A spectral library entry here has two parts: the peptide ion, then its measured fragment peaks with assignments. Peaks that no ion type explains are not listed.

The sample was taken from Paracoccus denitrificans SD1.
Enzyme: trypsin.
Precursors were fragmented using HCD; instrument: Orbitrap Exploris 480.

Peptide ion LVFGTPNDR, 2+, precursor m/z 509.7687
185.165  100 (a2)
806.379  90 (y7)
86.097  66 (L/I immonium)
213.160  39 (b2)
659.310  30 (y6)
72.082  28 (V immonium)
501.241  27 (y4)
120.081  24 (F immonium)
175.119  23 (y1)
394.688  12 (y7-H2O^2)
292.643  10 (y5-H2O^2)
602.290  7 (y5)
788.363  6 (y7-H2O)
205.097  6 (int FG)
484.214  5 (y4-NH3)
905.443  4 (y8)
321.155  4 (y6-H2O^2)
789.351  4 (y7-NH3)
251.123  3 (y4^2)
306.144  3 (int FGT)
641.299  3 (y6-H2O)
301.649  3 (y5^2)
74.061  2 (T immonium)
177.102  1 (int FG-CO)
Probability correct: 99%